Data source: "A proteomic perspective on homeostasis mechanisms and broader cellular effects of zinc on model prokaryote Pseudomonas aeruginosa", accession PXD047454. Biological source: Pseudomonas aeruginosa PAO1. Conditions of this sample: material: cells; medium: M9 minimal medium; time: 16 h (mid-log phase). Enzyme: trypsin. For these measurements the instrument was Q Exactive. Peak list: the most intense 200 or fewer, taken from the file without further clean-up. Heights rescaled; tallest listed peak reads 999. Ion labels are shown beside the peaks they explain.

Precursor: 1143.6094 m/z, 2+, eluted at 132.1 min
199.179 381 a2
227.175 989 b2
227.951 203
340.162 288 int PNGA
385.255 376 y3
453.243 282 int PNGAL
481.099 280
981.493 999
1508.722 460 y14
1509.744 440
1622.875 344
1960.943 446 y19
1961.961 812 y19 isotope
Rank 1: IIVPNGALSNGTVTNYSAEPLR (prob. 60%)
Measured neutral mass: 2285.204 Da